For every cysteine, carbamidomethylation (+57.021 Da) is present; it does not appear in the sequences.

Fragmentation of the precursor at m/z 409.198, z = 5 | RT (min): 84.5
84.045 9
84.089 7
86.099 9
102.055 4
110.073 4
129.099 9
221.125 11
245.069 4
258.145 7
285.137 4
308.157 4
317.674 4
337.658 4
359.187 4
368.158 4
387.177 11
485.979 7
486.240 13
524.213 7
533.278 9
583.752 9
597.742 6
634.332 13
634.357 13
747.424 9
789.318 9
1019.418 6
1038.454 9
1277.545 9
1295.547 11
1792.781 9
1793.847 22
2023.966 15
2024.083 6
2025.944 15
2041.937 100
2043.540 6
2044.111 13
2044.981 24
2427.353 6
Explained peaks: 634.332 y5, 317.674 y5 2+, 747.424 y6 +I, 1793.847 y14, 583.752 b9 2+, 1295.547 b10 +E, 129.099 y1-H2O, 258.145 y2-H2O, 1277.545 b10-H2O, 221.125 a2, 2041.937 p, 359.187 int. TKE, 524.213 int. RHDD, 84.045 imm. E-H2O, 86.099 imm. L/I, 102.055 imm. E, 110.073 imm. H
Call: TFHQRHDDEEITKEEK
Confidence: 90%
Alternatives: none close
Mods: none; Elemental formula: C86H132N26O32; Theoretical neutral mass: 2040.9501 Da; Cleavages seen: 4 of 15; Residues whose order the peaks leave open: T1-F2, H3-E9, T12-K16

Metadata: Sample details: organism: Helicobacter pylori. enzyme=trypsin.